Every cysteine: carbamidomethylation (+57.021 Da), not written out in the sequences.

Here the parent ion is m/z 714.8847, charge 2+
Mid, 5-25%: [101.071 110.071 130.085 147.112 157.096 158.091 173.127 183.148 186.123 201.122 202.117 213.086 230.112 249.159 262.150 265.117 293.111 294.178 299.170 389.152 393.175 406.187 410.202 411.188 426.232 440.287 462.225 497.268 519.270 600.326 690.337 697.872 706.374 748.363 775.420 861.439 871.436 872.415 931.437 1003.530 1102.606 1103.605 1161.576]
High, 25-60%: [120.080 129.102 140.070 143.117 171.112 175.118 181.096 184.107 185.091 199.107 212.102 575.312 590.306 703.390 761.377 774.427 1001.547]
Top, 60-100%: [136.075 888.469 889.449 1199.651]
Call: QTPTINALAICAR (70%) or QTPTLNALAICAR (30%)
Measured neutral mass: 1427.755 Da
Peak assignments, taking the likeliest candidate:
- y11, 1199.651
- y8, 888.469
- y5, 590.306
- y6, 703.390
- y7, 774.427
- y9, 1001.547
- b2-H2O, 212.102
- y1, 175.118
- y10+i, 1103.605
- y3, 406.187
- y4, 519.270
- b2-NH3, 213.086
- a2, 202.117
- a1, 101.071
- y8-NH3, 871.436
- y10, 1102.606
- y11^2, 600.326
- a3, 299.170
- b4-NH3, 411.188
- b2, 230.112
- internal PTINA, 497.268
- prec-NH3^2, 706.374
- y1-NH3, 158.091
- internal PTIN, 426.232
- b4-H2O, 410.202

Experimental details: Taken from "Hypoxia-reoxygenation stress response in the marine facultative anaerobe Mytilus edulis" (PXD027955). Sample source (organism): Mytilus edulis. Recorded for this sample: material: digestive gland mitochondria; extract: phosphoprotein enrichment; treatment: normoxic control. Digestion was done with trypsin. The spectra were recorded on Q Exactive.